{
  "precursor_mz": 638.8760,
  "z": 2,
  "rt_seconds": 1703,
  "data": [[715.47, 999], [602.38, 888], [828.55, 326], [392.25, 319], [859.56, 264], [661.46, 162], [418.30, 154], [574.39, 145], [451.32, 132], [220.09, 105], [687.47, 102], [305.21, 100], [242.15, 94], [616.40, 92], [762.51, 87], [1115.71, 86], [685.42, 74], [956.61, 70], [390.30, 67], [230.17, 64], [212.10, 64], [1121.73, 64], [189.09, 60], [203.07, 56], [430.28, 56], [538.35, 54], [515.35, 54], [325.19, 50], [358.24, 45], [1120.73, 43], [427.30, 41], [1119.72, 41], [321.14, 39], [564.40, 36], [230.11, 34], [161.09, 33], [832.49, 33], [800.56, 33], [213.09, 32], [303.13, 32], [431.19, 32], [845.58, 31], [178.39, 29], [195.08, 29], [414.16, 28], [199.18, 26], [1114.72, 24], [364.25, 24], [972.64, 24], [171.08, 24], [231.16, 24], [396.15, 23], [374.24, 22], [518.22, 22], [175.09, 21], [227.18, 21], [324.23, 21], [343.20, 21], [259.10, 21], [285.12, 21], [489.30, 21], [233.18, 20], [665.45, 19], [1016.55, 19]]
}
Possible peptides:
1) (+304.21)-SPIILQTSN: secure
Modifications: a TMTpro tag on the N-terminus | Calculated monoisotopic mass: 1275.7359 Da | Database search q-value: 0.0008 | From protein: Fructose-bisphosphate aldolase (FBA1, P14540) | Protein positions: 56-64 | Species: Saccharomyces cerevisiae | Observed mass: 1275.737 Da | Peptide ends: one end was not made by the enzyme | Order taken from the database: S8-N9
What each peak is:
mz,ion
220.09,y2
321.14,y3
392.25,b1
489.30,b2
602.38,b3
715.47,b4
828.55,b5
956.61,b6
203.07,y2-NH3
303.13,y3-H2O
431.19,y4-H2O
364.25,a1
574.39,a3
687.47,a4
800.56,a5
161.09,int TS-CO
171.08,int TS-H2O
189.09,int TS
199.18,int II-CO
212.10,int QT-H2O
227.18,int II
230.11,int QT
242.15,int LQ
324.23,int PII
325.19,int LQT-H2O
343.20,int LQT
305.21,whole tag

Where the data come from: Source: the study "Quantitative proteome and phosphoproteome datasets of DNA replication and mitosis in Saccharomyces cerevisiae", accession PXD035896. Species: Saccharomyces cerevisiae. Conditions of this sample: strain: W303; material: cells; genotype: wild type; medium: YEPD (yeast extract, peptone, glucose); method: TMT isobaric labelling. Digest: trypsin. Spectra were acquired by HCD fragmentation.